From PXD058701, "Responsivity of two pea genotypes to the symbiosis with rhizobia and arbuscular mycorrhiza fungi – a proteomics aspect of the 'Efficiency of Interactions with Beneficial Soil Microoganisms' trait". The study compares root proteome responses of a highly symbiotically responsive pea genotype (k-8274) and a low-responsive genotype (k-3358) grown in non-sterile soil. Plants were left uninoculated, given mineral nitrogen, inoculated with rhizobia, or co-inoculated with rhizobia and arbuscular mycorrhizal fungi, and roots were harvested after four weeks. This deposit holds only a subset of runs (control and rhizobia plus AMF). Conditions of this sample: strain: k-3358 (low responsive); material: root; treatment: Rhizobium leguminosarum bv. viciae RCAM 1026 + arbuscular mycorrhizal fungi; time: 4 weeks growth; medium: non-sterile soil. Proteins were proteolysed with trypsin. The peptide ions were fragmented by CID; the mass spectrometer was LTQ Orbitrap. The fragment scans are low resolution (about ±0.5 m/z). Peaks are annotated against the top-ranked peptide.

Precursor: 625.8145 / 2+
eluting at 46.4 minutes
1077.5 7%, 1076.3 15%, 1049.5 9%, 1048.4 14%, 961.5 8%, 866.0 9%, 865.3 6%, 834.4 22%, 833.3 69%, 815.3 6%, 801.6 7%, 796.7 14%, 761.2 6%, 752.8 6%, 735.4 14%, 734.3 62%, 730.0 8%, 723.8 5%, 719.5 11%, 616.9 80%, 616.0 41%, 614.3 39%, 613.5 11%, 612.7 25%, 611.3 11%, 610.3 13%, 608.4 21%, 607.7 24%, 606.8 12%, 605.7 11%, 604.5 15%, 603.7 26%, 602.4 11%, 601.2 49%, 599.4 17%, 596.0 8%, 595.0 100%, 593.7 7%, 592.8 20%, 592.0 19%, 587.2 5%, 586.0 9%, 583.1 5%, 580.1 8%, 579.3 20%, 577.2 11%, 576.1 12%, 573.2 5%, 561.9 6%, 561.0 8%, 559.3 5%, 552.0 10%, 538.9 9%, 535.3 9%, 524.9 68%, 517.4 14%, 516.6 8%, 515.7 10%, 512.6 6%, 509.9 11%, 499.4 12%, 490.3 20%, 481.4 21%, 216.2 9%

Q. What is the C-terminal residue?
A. Arginine, i.e. R.

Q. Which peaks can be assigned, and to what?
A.
ion	m/z
y4	490.3
y6 +DE	734.3
y7 +V	833.3
y9 +SK	1048.4
y9^2	524.9
b5	517.4
b7 +DE	761.2
b10 +TVD	1076.3
y7-18	815.3
b5-18	499.4
b6-18	614.3
y8^2 or b9^2	481.4
y8 or b9	961.5
prec-18^2	616.9
y6 iso1	735.4
y7 iso1	834.4
y9 iso1	1049.5

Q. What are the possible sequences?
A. {"TTSKVDETVDR": "secure, 99%"}